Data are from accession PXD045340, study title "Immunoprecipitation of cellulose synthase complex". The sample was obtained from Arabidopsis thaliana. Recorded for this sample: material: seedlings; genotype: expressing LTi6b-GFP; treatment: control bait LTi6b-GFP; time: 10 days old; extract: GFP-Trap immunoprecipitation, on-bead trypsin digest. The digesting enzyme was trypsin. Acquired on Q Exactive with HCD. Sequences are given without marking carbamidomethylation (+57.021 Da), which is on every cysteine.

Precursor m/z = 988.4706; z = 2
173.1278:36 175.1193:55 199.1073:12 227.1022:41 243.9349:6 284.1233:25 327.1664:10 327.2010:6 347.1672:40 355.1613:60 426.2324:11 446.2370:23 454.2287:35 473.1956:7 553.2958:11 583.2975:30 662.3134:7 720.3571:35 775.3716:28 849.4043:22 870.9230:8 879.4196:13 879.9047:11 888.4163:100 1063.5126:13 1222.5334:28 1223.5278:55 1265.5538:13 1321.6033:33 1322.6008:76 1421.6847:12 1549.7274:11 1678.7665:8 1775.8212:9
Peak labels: 173.1278: a2 | 175.1193: y1 | 199.1073: int. PE-CO | 227.1022: int. PE | 284.1233: int. PEG | 347.1672: y3 | 355.1613: int. PEGA | 446.2370: y4 | 454.2287: int. PEGAV | 583.2975: y5 | 720.3571: y6 | 775.3716: y14(2+) | 849.4043: y7 | 879.4196: y16-H2O(2+) | 879.9047: y16-NH3(2+) | 888.4163: y16(2+) | 1223.5278: y10 | 1322.6008: y11 | 1421.6847: y12 | 1549.7274: y14 | 1678.7665: y15 | 1775.8212: y16
Top candidate: SIPEGAVVCN[+0.9840]VEHHVGDR (confidence 0.90)
Formula: C82H130N26O29S; Calculated mass: 1974.9218 Da; Error: +2.5 ppm; Explained intensity: 83%; Organism: Arabidopsis thaliana; Precursor neutral mass: 1974.927 Da; Stretches of unproven order: S1-I2, G5-A6, C9-V11, G16-D17